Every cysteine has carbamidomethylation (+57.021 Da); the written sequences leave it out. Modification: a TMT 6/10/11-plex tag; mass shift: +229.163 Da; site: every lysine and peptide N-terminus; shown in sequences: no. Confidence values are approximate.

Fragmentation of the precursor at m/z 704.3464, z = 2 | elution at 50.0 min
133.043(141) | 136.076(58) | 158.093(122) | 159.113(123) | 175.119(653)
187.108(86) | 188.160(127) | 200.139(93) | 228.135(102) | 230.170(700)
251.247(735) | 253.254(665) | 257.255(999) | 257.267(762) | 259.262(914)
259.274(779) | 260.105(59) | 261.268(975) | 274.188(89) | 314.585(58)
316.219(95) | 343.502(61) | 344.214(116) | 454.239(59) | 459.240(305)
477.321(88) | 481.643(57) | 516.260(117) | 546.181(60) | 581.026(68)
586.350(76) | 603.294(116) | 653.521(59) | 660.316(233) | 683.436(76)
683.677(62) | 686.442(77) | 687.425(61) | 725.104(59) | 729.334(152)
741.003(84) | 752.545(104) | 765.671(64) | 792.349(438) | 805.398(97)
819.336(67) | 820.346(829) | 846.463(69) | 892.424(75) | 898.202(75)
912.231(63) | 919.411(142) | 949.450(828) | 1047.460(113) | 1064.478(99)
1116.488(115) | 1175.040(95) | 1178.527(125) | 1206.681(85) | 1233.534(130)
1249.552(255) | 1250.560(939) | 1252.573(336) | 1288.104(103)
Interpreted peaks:
* 175.12 = y1 +R
* 274.19 = y2 +V
* 805.40 = y7
* 892.42 = y8 +S
* 949.45 = y9 +G
* 1064.48 = y10 +D
* 344.21 = b1 +N
* 459.24 = b2 +D
* 516.26 = b3 +G
* 603.29 = b4 +S
* 660.32 = b5 +G
* 820.35 = b6 +C
* 919.41 = b7 +V
* 158.09 = y1-17
* 1116.49 = b9-18
* 316.22 = a1
* 792.35 = a6
* 133.04 = immonium C(cam)
* 230.17 = cleaved tag
Candidate: NDGSGCVQSVR [99%]
Mass error: +0.5 ppm; Matched intensity: 34%; Backbone bonds with an ion: 9 of 10; Stretches of unproven order: Q8-S9

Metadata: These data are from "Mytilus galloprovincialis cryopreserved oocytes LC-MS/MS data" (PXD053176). Derived from Mytilus galloprovincialis. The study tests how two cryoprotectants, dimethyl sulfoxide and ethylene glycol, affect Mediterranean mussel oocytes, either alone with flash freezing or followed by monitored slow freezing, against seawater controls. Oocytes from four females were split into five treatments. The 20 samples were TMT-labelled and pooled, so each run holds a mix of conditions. Proteins were subjected to digestion with trypsin. Recorded on LTQ Orbitrap Elite.